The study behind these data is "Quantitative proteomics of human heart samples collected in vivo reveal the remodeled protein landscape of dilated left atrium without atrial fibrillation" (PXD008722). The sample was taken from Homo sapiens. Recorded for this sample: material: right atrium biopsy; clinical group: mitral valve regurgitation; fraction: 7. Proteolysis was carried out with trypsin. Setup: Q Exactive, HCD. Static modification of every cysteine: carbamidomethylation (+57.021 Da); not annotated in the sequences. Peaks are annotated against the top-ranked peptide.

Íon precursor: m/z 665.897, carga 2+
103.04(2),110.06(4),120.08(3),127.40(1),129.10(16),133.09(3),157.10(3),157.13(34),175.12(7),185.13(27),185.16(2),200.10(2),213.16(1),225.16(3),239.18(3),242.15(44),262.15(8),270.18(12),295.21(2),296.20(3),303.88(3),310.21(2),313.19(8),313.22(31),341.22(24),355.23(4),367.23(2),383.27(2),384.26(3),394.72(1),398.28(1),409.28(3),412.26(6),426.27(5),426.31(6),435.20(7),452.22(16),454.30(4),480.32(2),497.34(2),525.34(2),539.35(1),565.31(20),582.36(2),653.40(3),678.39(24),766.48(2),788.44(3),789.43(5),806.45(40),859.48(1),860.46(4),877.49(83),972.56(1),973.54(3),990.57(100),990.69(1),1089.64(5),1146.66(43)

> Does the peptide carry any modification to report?
Yep: oxidation to kynurenine on W10.

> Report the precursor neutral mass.
Using (m/z − 1.00728) × 2, the mass is 1329.779 Da.

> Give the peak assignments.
[(175.12, "y1 +R"), (262.15, "y2 +S"), (452.22, "y3 +W(kyn)"), (565.31, "y4 +I"), (678.39, "y5 +L"), (806.45, "y6 +Q"), (877.49, "y7 +A"), (990.57, "y8 +L"), (1089.64, "y9 +V"), (1146.66, "y10 +G"), (185.13, "b2 +AL"), (242.15, "b3 +G"), (341.22, "b4 +V"), (454.30, "b5 +L"), (525.34, "b6 +A"), (653.40, "b7 +Q"), (766.48, "b8 +L"), (435.20, "y3-NH3"), (788.44, "y6-H2O"), (789.43, "y6-NH3"), (394.72, "y6-H2O 2+"), (859.48, "y7-H2O"), (860.46, "y7-NH3"), (972.56, "y8-H2O"), (973.54, "y8-NH3"), (157.13, "a2"), (313.22, "a4"), (426.31, "a5"), (497.34, "a6"), (129.10, "internal GV-CO"), (157.10, "internal GV"), (185.16, "internal VL-CO"), (200.10, "internal AQ"), (213.16, "internal VL"), (270.18, "internal LGV"), (313.19, "internal LAQ"), (355.23, "internal QLI"), (383.27, "internal LGVL"), (412.26, "internal VLAQ"), (426.27, "internal LAQL")]

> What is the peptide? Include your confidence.
ALGVLAQLIW(kyn)SR [probable, 90%]

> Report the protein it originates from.
Citrate synthase, mitochondrial (CS, O75390), residues 429 to 440.